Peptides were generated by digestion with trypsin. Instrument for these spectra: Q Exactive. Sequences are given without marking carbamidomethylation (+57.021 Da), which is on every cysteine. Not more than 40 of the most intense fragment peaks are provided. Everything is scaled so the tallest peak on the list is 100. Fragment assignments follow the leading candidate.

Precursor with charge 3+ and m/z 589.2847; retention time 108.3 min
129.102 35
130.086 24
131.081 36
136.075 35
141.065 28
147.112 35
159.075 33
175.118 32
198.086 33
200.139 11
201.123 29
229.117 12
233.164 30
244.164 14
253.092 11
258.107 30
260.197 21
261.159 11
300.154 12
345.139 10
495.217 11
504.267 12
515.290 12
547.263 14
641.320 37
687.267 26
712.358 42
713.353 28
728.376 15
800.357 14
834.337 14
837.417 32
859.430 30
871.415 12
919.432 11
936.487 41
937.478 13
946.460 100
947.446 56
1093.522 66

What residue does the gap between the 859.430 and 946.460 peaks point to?
The separation is 87.030, consistent with serine (S) at residue mass 87.032.

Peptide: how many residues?
17 residues.

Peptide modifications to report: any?
No modifications to list.

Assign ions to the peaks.
y1 147.112
y2 260.197
y4 504.267
y5 641.320
y6 712.358
y7 859.430
y8 946.460
y9 1093.522
y9++ 547.263
b2 159.075
y1-H2O 129.102
y1-NH3 130.086
b2-H2O 141.065
b3-H2O 198.086
a2 131.081
int. DL-CO 201.123
int. DL 229.117
int. LF-CO 233.164
int. HD 253.092
int. AAD 258.107
int. LF 261.159
int. ADL 300.154
int. SAAD 345.139
int. HDEI 495.217

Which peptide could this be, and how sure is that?
GTGSAADLFSFAHDEIK
Confidence in the match: 99%
Not ruled out: none close

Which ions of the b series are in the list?
b2.

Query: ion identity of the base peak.
m/z 946.460 is labelled y8, which refers to the last 8 residues (SFAHDEIK), charge 1+.

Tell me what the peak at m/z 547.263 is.
m/z 547.263 is assigned as y9++, that is, the last 9 residues (FSFAHDEIK), charge 2+.